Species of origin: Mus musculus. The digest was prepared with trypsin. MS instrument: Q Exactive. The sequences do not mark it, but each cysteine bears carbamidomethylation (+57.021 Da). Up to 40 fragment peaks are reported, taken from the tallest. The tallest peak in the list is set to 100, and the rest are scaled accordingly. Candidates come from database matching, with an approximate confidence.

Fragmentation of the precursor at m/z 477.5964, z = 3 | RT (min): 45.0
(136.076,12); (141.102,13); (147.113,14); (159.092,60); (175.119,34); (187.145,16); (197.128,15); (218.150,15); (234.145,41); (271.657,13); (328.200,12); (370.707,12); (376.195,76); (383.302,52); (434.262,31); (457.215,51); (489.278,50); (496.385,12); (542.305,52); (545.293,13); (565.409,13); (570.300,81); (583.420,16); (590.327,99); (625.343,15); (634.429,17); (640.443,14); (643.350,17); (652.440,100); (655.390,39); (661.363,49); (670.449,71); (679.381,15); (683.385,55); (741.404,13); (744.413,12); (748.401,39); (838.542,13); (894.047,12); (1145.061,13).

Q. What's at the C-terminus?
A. It is lysine (K).

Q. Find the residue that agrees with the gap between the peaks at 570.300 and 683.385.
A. Peak-to-peak difference 113.085; matches leucine or isoleucine (L/I), residue mass 113.084.

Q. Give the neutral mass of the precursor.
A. Taking the proton mass 1.00728 off the m/z and then multiplying by 3 gives 1429.767 Da.

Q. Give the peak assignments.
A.
| m/z | ion |
|---|---|
| 147.113 | y1 |
| 159.092 | imm(W) |
| 234.145 | y2 |
| 434.262 | y4 |
| 457.215 | b4 |
| 542.305 | a5 |
| 545.293 | y5-17 |
| 570.300 | b5 |
| 655.390 | a6 |
| 683.385 | b6 |
| 748.401 | y6 |

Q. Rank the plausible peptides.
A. ERNGILWQTVSK
Conf.: secure, 99%